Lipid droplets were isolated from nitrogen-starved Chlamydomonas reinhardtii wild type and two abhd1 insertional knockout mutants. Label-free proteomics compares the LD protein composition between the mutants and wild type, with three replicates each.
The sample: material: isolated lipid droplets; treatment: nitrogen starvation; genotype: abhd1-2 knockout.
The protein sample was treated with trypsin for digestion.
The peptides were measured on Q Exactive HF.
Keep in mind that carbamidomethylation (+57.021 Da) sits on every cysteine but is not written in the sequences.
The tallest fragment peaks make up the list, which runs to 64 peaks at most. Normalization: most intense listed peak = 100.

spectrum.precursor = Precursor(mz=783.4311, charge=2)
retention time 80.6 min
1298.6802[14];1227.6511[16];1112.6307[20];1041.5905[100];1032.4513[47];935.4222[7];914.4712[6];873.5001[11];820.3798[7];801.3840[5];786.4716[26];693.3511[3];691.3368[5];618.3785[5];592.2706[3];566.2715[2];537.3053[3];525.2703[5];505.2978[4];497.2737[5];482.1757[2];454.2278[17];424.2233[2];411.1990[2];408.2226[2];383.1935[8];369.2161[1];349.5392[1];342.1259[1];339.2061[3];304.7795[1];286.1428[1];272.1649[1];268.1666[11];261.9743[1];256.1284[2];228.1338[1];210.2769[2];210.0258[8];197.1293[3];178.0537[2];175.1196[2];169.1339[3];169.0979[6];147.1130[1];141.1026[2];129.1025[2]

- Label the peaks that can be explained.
  129.1025  y1-H2O
141.1026  a2
147.1130  y1
169.0979  b2
169.1339  int(PV-CO)
197.1293  int(PV)
256.1284  int(PAS)
268.1666  b3
339.2061  b4
369.2161  int(SPAL)
383.1935  int(PVAD)
454.2278  b5
497.2737  a6
505.2978  y5
525.2703  b6
537.3053  int(PASPAL)
618.3785  y6
693.3511  b8
786.4716  y8
873.5001  y9
1041.5905  y11
1112.6307  y12
1227.6511  y13
1298.6802  y14

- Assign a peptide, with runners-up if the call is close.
  - APVADAPASPALSALSK	0.99

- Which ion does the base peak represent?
  mz=1041.5905; ion=y11; description=the last 11 residues (PASPALSALSK), charge 1+

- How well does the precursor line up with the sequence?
  Expected m/z 783.4303; deviation +1.0 ppm.